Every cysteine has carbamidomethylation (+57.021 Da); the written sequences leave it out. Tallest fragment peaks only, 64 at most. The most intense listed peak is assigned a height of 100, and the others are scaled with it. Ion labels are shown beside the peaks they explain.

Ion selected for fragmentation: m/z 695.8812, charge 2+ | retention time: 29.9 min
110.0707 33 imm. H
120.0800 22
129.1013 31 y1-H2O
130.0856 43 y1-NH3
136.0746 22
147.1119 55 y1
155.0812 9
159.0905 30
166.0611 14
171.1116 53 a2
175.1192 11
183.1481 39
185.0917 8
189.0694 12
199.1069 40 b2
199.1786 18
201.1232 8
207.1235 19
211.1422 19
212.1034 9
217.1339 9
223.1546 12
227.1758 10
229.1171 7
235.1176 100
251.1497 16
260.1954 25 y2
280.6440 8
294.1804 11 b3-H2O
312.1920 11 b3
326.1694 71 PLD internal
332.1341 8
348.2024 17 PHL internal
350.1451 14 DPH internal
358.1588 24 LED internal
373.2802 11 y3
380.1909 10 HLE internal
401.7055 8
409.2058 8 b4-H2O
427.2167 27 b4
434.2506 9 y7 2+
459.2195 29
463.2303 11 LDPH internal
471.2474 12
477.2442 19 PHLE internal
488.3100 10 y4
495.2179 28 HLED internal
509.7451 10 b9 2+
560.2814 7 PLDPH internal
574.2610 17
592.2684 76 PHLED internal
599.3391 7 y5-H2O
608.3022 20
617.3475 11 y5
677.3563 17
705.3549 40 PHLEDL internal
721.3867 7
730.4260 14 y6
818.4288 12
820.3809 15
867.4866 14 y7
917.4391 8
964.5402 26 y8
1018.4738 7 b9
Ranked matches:
#1 TPLDPHLEDLIK, very high
Matched intensity: 58%
Backbone bonds with an ion: 10 of 11
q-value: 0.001
From protein: Endophilin-B1 (CSKR_103167, A0A3R7CWF3)
Residues: 33-44
Taxon: Clonorchis sinensis
Observed mass: 1389.748 Da
Residues whose order the peaks leave open: T1-P2

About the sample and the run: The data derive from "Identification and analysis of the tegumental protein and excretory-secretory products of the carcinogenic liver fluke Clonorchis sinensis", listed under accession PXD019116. Organisms in this study: Rattus norvegicus and Clonorchis sinensis. Digestion enzyme: trypsin. Data acquired on LTQ Orbitrap Elite.